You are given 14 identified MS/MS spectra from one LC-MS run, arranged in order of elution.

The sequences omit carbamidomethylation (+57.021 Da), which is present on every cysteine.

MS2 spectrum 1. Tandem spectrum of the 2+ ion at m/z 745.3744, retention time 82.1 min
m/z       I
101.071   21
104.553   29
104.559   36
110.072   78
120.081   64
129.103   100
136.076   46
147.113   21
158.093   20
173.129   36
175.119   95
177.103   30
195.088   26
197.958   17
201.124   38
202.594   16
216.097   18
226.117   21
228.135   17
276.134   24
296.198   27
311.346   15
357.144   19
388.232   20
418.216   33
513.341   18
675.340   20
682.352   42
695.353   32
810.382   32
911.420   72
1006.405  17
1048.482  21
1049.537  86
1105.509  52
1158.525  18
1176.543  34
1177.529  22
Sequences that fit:
1. ISIAGHTDASQYAR (prob. 99%)
Explained intensity: 50%
Stretches of unproven order: I1-S2, A9-A13
Annotated peaks:
- 175.119: y1
- 110.072: imm H
- 911.420: y8
- 1105.509: y10
- 136.076: imm Y
- 201.124: b2
- 173.129: a2
- 1176.543: y11
- 695.353: y6
- 810.382: y7
- 296.198: b3-H2O
- 195.088: internal GH
- 101.071: imm Q
- 1048.482: y9
- 158.093: y1-NH3
- 1158.525: y11-H2O
- 216.097: internal SQ

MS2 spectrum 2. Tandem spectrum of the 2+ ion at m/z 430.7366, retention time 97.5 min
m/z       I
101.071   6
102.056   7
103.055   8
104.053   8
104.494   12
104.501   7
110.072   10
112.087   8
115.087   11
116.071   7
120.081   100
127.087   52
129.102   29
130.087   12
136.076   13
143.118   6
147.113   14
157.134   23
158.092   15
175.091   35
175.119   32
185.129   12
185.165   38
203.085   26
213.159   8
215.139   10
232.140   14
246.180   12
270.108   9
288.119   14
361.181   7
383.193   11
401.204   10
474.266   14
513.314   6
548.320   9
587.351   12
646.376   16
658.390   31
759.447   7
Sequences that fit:
1. AMALLEGR (prob. 99%)
Explained intensity: 31%
Stretches of unproven order: A1-M2
Annotated peaks:
- 175.091: a2
- 175.119: y1
- 658.390: y6
- 203.085: b2
- 158.092: y1-NH3
- 232.140: y2
- 474.266: y4
- 587.351: y5
- 104.053: imm M
- 112.087: imm R-NH3
- 361.181: y3
- 102.056: imm E

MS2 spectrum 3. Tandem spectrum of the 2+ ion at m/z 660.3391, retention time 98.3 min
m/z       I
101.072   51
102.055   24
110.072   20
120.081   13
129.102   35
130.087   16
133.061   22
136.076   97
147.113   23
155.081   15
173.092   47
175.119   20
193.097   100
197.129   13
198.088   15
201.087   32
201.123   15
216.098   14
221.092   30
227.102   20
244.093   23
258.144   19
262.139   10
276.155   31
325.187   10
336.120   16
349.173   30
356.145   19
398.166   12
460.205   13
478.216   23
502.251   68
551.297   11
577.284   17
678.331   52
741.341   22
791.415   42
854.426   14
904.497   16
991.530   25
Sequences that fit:
1. AEQSLITVESDK (prob. 99%)
Explained intensity: 44%
Stretches of unproven order: A1-E2
Annotated peaks:
- 678.331: y6
- 101.072: imm Q
- 173.092: a2
- 791.415: y7
- 129.102: y1-H2O
- 201.087: b2
- 349.173: y3
- 991.530: y9
- 102.055: imm E
- 147.113: y1
- 478.216: y4
- 577.284: y5
- 904.497: y8
- 130.087: y1-NH3
- 460.205: y4-H2O
- 398.166: b4-H2O
- 551.297: y10-H2O^2
- 262.139: y2

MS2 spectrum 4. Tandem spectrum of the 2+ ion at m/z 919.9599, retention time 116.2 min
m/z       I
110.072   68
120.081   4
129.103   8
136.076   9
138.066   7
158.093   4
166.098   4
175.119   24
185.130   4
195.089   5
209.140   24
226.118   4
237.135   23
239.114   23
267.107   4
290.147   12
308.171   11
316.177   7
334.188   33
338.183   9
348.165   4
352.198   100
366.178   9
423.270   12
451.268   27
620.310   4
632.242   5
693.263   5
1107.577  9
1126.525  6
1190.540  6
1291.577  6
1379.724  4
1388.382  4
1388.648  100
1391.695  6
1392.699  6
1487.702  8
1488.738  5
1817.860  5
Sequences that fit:
1. ITHVPTGLVVECQDDR (prob. 90%)
Explained intensity: 77%
Stretches of unproven order: I1-H3, P5-T6, G7-E11, C12-D14
Annotated peaks:
- 352.198: b3
- 1388.648: y12
- 110.072: imm H
- 334.188: b3-H2O
- 451.268: b4
- 175.119: y1
- 209.140: internal HV-CO
- 237.135: internal HV
- 239.114: internal TH
- 290.147: y2
- 423.270: a4
- 338.183: internal THV
- 1487.702: y13
- 1190.540: y10
- 693.263: y5
- 158.093: y1-NH3

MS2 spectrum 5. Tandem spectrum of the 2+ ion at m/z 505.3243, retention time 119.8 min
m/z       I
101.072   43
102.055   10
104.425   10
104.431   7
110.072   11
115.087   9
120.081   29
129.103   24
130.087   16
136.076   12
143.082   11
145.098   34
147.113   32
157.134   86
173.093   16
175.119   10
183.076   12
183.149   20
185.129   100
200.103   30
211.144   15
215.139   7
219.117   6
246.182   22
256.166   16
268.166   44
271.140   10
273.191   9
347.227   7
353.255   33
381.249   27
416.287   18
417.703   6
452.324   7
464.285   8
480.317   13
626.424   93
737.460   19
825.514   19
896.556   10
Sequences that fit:
1. LAAQPLGIVK (prob. 99%)
Explained intensity: 74%
Stretches of unproven order: P5-L6, G7-I8
Annotated peaks:
- 185.129: b2
- 626.424: y6
- 157.134: a2
- 268.166: internal PLG
- 101.072: imm Q
- 147.113: y1
- 200.103: internal AQ
- 381.249: internal PLGI
- 129.103: y1-H2O
- 246.182: y2
- 183.149: internal PL-CO
- 825.514: y8
- 737.460: y7-NH3
- 416.287: y4
- 130.087: y1-NH3
- 256.166: b3
- 211.144: internal PL
- 480.317: internal PLGIV
- 143.082: internal AA
- 896.556: y9
- 271.140: internal AAQ
- 115.087: internal AA-CO

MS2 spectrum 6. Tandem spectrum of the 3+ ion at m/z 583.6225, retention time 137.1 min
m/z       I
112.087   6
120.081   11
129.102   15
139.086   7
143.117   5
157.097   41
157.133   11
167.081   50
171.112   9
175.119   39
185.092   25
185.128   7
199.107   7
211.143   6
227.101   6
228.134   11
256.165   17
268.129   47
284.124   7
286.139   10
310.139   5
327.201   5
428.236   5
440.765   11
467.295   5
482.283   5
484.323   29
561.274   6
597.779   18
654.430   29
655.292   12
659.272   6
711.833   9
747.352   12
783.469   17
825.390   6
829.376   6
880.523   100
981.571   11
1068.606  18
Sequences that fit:
1. VGVALDSGGFAVDDRDR (prob. 99%)
Explained intensity: 37%
Stretches of unproven order: S7-D13, D14-D16
Annotated peaks:
- 157.097: b2
- 175.119: y1
- 597.779: y11^2
- 256.165: b3
- 129.102: a2
- 655.292: y12^2
- 747.352: y14^2
- 120.081: imm F
- 228.134: internal GVA
- 286.139: internal AVD
- 711.833: y13^2
- 139.086: b2-H2O
- 659.272: y5-NH3
- 112.087: imm R-NH3
- 825.390: y16^2
- 561.274: y4
- 829.376: y7-NH3
- 428.236: y3-H2O
- 327.201: b4

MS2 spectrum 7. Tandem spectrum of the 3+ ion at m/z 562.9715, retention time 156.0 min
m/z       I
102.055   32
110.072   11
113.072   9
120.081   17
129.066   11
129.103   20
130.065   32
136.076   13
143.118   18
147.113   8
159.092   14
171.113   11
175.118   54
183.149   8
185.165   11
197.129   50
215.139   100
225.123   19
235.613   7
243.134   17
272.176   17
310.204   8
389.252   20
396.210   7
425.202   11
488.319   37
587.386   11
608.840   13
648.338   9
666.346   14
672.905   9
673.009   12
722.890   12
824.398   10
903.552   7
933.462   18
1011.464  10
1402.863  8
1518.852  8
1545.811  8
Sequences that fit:
1. ELLDTARDDAVVTLR (prob. 99%)
Explained intensity: 52%
Stretches of unproven order: E1-L2, T5-A10, T13-L14
Annotated peaks:
- 215.139: a2
- 175.118: y1
- 488.319: y4
- 102.055: a1
- 389.252: y3
- 225.123: b2-H2O
- 143.118: internal AV-CO
- 243.134: b2
- 666.346: y12^2
- 608.840: y11^2
- 722.890: y13^2
- 171.113: internal AV
- 587.386: y5
- 1011.464: b9-H2O

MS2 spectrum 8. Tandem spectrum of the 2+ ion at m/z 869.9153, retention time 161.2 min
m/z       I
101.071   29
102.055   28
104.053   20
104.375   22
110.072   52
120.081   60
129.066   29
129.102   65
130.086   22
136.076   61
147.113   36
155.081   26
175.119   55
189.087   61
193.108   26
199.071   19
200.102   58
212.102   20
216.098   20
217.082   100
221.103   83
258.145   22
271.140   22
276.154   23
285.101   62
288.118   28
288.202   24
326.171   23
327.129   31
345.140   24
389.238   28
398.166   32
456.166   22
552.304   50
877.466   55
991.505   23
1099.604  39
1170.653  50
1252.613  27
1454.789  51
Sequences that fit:
1. SEAGAAFNNPEVYLEK (prob. 99%)
Explained intensity: 64%
Stretches of unproven order: S1-E2, F7-N8, P10-V12
Annotated peaks:
- 217.082: b2
- 129.102: y1-H2O
- 189.087: a2
- 136.076: imm Y
- 120.081: imm F
- 200.102: internal AGA
- 877.466: y7
- 552.304: y4
- 147.113: y1
- 398.166: b5-H2O
- 327.129: b4-H2O
- 101.071: internal AG-CO
- 129.066: internal AG
- 288.118: b3
- 102.055: imm E
- 389.238: y3
- 1252.613: y10
- 345.140: b4
- 276.154: y2
- 991.505: y8
- 326.171: internal PEV
- 258.145: y2-H2O
- 130.086: y1-NH3
- 271.140: internal AGAA
- 212.102: internal NP
- 199.071: b2-H2O
Apparently also in the isolation window: M(+15.99)HGNLAENAALLAELR (2+), giving y1 175.119, b2 285.101, y2 288.202, b4 456.166, y10 1099.604, y11 1170.653, y14 1454.789

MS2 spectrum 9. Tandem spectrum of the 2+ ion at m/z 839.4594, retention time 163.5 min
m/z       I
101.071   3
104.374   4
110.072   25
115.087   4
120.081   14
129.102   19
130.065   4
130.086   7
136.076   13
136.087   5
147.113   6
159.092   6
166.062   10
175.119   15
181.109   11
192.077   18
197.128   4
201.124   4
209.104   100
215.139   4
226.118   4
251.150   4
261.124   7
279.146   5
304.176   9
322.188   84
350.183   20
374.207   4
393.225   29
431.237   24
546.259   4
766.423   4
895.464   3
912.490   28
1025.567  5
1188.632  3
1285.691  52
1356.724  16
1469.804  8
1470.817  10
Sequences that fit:
1. AHLAPYLPGVLDAQGR (prob. 99%)
Explained intensity: 77%
Stretches of unproven order: A1-H2, P8-L11, A13-G15
Annotated peaks:
- 209.104: b2
- 322.188: b3
- 1285.691: y12
- 393.225: b4
- 912.490: y9
- 110.072: imm H
- 431.237: y4
- 1356.724: y13
- 175.119: y1
- 136.076: imm Y
- 181.109: a2
- 1470.817: y14 isotope
- 304.176: b3-H2O
- 1469.804: y14
- 261.124: internal PY
- 1025.567: y10
- 251.150: internal HL
- 766.423: b7
- 546.259: y5
- 374.207: internal PYL
- 1188.632: y11
- 895.464: y9-NH3
- 101.071: imm Q

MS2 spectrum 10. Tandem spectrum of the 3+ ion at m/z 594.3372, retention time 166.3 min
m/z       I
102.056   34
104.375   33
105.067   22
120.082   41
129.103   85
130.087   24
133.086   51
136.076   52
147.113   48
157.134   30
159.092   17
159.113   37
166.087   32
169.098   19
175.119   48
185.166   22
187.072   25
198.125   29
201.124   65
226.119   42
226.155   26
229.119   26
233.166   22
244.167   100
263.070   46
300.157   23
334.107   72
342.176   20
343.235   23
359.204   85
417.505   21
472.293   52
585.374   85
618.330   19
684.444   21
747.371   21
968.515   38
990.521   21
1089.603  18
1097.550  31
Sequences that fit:
1. SQGRPLTLDEVLIPSR (prob. 90%)
Explained intensity: 27%
Stretches of unproven order: S1-D9, P14-S15
Annotated peaks:
- 585.374: y5
- 359.204: y3
- 472.293: y4
- 175.119: y1
- 968.515: b9
- 102.056: imm E
- 1097.550: b10
- 684.444: y6
- 342.176: y3-NH3

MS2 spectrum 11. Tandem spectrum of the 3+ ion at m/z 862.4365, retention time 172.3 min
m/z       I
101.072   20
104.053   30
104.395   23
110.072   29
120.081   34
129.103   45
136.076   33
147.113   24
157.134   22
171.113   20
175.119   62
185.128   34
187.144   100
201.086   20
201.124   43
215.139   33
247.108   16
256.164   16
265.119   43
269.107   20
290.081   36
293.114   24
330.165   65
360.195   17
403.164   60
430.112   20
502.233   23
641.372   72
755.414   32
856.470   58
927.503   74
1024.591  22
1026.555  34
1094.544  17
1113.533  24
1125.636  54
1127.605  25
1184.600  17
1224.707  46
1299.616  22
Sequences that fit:
1. TLDIGADKTLDDEATVATNPALGQR (prob. 90%)
Explained intensity: 52%
Stretches of unproven order: T1-L2, I4-A14, P20-L22, G23-Q24
Annotated peaks:
- 187.144: a2
- 927.503: y9
- 641.372: y6
- 330.165: b3
- 175.119: y1
- 856.470: y8
- 201.124: internal TV
- 1026.555: y10
- 185.128: internal AL
- 215.139: b2
- 755.414: y7
- 1127.605: y11
- 157.134: internal AL-CO
- 201.086: internal EA
- 101.072: imm Q
- 171.113: internal IG
- 360.195: y3

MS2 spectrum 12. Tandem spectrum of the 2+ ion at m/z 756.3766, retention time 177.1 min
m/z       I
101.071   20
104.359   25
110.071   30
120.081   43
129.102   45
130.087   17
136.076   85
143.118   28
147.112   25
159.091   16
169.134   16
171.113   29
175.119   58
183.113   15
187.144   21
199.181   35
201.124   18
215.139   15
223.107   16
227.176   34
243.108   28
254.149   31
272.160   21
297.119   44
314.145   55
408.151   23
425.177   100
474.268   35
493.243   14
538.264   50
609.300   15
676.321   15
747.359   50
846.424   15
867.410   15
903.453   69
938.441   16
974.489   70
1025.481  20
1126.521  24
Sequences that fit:
1. (-17.03)-QANQLAGVASDVAER (prob. 99%)
Explained intensity: 54%
Stretches of unproven order: Q1-N3, S10-D11, V12-E14
Annotated peaks:
- 425.177: b4
- 974.489: y10
- 903.453: y9
- 175.119: y1
- 314.145: internal ANQ
- 538.264: b5
- 747.359: y7
- 297.119: b3
- 474.268: y4
- 171.113: internal VA
- 143.118: internal VA-CO
- 243.108: internal NQ
- 408.151: b4-NH3
- 101.071: imm Q
- 609.300: b6
- 676.321: y6
- 846.424: y8

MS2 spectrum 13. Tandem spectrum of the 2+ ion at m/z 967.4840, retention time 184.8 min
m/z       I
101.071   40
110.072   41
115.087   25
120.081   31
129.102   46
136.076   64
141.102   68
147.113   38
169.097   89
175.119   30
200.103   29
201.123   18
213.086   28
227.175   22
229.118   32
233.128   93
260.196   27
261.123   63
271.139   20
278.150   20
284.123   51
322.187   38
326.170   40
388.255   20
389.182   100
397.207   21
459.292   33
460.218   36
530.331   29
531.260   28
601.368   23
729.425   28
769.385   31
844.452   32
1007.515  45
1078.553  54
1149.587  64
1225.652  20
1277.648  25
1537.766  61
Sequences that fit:
1. IDPAPYQAAYDQAAAQLK (prob. 99%)
Explained intensity: 86%
Stretches of unproven order: I1-D2, P5-Y6
Annotated peaks:
- 389.182: internal PYQ
- 233.128: internal PY-CO
- 169.097: internal PA
- 141.102: internal PA-CO
- 136.076: imm Y
- 1149.587: y11
- 261.123: internal PY
- 1537.766: y14
- 1078.553: y10
- 284.123: internal DPA
- 129.102: y1-H2O
- 1007.515: y9
- 326.170: b3
- 101.071: imm Q
- 147.113: y1
- 460.218: internal APYQ
- 459.292: y4
- 844.452: y8
- 229.118: b2
- 769.385: y14^2
- 530.331: y5
- 200.103: internal QA
- 729.425: y7
- 531.260: internal PYQAA
- 213.086: internal DP
- 260.196: y2
- 1277.648: y12
- 601.368: y6
- 397.207: b4
- 271.139: internal QAA
- 388.255: y3
- 201.123: a2

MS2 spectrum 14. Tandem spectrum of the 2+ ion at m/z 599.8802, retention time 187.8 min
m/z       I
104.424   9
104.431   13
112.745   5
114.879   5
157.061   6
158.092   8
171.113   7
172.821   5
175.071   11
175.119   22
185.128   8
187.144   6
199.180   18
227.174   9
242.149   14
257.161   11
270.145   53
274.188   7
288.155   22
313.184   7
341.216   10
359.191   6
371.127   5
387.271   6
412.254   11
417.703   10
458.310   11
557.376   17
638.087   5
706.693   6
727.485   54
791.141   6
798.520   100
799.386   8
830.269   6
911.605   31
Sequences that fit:
1. SSLIAGLVAIVR (prob. 99%)
Explained intensity: 79%
Stretches of unproven order: G6-L7
Annotated peaks:
- 798.520: y8
- 727.485: y7
- 270.145: b3-H2O
- 911.605: y9
- 288.155: b3
- 175.119: y1
- 199.180: internal LI-CO
- 557.376: y5
- 242.149: internal IAG
- 257.161: y2-NH3
- 458.310: y4
- 175.071: b2
- 341.216: internal AGLV
- 227.174: internal LI
- 185.128: internal IA
- 158.092: y1-NH3
- 171.113: internal GL
- 274.188: y2
- 157.061: b2-H2O
- 387.271: y3

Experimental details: Organism(s): Bordetella bronchiseptica. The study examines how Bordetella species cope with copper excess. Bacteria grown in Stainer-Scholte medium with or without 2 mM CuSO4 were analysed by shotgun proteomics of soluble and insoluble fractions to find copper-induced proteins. French press lysis; ultracentrifugation into soluble and insoluble fractions; short SDS-PAGE stacking, one gel slice per sample, in-gel trypsin digestion; nanoLC C18 500 mm, 170 min gradient; Q Exactive HCD top-15 DDA. Experimental condition: material: cells; medium: Stainer-Scholte medium. The protein sample was treated with trypsin for digestion. The peptides were measured on Q Exactive.